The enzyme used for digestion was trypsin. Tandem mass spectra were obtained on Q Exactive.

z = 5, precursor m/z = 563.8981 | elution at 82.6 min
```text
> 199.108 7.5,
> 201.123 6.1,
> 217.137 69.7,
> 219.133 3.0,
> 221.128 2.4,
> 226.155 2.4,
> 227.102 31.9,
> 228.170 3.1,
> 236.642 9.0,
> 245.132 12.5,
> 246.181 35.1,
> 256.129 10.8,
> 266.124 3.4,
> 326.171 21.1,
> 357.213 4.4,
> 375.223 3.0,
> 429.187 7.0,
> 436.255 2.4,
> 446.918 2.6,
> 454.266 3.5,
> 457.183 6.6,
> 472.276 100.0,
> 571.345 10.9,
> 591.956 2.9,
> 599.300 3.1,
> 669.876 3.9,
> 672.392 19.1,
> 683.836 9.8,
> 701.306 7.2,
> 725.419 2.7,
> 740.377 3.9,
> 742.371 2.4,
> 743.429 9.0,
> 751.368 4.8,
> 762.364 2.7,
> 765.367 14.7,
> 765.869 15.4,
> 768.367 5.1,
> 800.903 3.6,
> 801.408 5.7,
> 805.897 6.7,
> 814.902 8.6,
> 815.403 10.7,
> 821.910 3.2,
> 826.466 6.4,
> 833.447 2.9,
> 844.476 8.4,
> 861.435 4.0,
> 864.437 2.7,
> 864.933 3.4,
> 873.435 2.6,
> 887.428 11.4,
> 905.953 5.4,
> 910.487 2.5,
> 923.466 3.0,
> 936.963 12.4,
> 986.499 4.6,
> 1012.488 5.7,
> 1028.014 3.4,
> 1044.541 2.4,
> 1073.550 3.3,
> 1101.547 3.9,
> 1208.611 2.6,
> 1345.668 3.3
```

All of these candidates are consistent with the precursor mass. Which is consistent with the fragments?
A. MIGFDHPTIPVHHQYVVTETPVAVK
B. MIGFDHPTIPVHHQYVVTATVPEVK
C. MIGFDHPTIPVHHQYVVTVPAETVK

Answer: B

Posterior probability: 99%
Peak identities:
y2	246.181
y3	375.223
y4	472.276
y4++	236.642
y5	571.345
y6	672.392
y7	743.429
y8	844.476
b2	245.132
b6	701.306
b9	1012.488
b11	1208.611
b12	1345.668
b14++	805.897
b15++	887.428
b15+++	591.956
b16++	936.963
b17++	986.499
y2-H2O	228.170
y3-H2O	357.213
y4-H2O	454.266
y7-H2O	725.419
y8-H2O	826.466
b18-H2O++	1028.014
a2	217.137
internal PT	199.108
internal VT	201.123
internal PE	227.102
internal HQ	266.124
internal VPE	326.171
internal HQY	429.187
internal GFDH	457.183
internal PVHHQ	599.300
internal PVHHQY	762.364